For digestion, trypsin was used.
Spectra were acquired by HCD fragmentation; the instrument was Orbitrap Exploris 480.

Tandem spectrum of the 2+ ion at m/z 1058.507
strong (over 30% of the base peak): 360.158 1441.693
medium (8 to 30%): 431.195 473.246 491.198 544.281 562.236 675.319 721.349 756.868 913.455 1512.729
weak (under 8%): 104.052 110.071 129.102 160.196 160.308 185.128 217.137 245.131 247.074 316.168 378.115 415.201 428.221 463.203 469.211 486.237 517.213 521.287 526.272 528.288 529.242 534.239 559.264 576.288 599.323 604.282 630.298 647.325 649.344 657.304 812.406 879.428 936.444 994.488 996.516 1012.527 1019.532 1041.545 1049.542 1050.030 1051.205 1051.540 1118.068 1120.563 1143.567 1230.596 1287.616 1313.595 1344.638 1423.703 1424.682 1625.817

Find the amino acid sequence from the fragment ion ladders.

Precursor: m/z 1058.507; charge: 2+; neutral mass: 2114.999 Da.

y ladder, read from the C-terminal end, beginning with water plus a proton (19.018):
y? 521.287: +502.269 = an unassigned stretch
y? 649.344: +128.057 = a gap that could be Q, or A + G
y? 812.406: +163.062 = Y
y? 913.455: +101.049 = T
y? 1012.527: +99.072 = V
y? 1143.567: +131.040 = M
y? 1230.596: +87.029 = S
y? 1287.616: +57.020 = G
y? 1344.638: +57.022 = G
y? 1441.693: +97.055 = P
y? 1512.729: +71.036 = A
y? 1625.817: +113.088 = L/I
Remaining mass between the last y ion and MH+: 490.19 = an unassigned stretch

b ions: N-terminus first, starting mass one proton (1.007):
b2 245.131: +244.124 = a gap that could be F + P, or L/I + M
b3 360.158: +115.027 = D
b4 491.198: +131.040 = M
b5 604.282: +113.084 = L/I
b6 675.319: +71.037 = A

So far the sequence reads {244.124}DMLAPGGSMVTY{128.057}{502.269}, with masses in place of the unread parts. Read L as L or I.

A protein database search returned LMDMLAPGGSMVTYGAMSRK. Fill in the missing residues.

244.124: LM, 244.125 by calculation
128.057: GA, 128.059 by calculation
502.269: MSRK, 502.269 by calculation
Total: 2114.999 Da calculated, 2114.999 Da from the precursor.

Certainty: 99%
Peak assignments:
immonium M	104.05
y1-H2O	129.10
internal-LA	185.13
a2	217.14
b2	245.13
internal-MD	247.07
internal-MLA	316.17
b3	360.16
internal-MDM	378.12
internal-DMLA	431.20
a4	463.20
b4	491.20
y4	521.29
internal-PGGSMV	529.24
a5	576.29
b5	604.28
a6	647.33
y6	649.34
b6-H2O	657.30
b6	675.32
y14^2	721.35
y15^2	756.87
y7	812.41
y8	913.46
y18^2	936.44
y9	1012.53
y10	1143.57
y11	1230.60
y12	1287.62
y13	1344.64
y14	1441.69
y15	1512.73
y16	1625.82